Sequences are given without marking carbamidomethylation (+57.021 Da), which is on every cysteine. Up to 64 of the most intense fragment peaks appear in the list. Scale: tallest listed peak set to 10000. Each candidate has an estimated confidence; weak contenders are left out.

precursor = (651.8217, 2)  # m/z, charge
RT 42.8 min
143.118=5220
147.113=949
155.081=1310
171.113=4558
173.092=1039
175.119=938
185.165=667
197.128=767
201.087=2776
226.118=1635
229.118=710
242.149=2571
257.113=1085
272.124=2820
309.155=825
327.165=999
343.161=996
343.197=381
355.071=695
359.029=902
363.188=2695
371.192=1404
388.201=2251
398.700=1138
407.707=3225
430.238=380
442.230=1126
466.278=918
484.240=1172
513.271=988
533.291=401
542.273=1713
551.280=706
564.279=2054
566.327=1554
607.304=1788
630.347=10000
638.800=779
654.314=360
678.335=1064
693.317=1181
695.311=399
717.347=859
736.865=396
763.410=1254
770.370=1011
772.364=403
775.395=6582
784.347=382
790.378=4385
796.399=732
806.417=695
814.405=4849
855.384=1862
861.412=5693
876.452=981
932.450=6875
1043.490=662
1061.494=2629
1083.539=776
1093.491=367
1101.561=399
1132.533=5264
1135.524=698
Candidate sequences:
  AVAEAACPGITDK: 0.99
Chemical formula: C54H91N15O20S
Calculated monoisotopic mass: 1301.6286 Da
Backbone bonds with an ion: 9 of 12
Organism: Homo sapiens
Matched peaks: y1 at 147.113, y3 at 363.188, y5 at 533.291, y6 at 630.347, y7 at 790.378, y8 at 861.412, y9 at 932.450, y10 at 1061.494, y11 at 1132.533, b2 at 171.113, b3 at 242.149, b4 at 371.192, b5 at 442.230, b6 at 513.271, y7-H2O at 772.364, y10-H2O at 1043.490, y12-H2O^2+ at 607.304, a2 at 143.118, a4 at 343.197, int. PG at 155.081, int. AE-CO at 173.092, int. AE at 201.087, int. AEA at 272.124, int. AEAA at 343.161, int. PGITD at 484.240

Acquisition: The sample originates from Homo sapiens. Conditions of this sample: strain: NB4; material: cells; medium: RPMI-1640; method: label-free nanoLC-MS/MS, Q Exactive, Top10 HCD. The fragmentation method was HCD.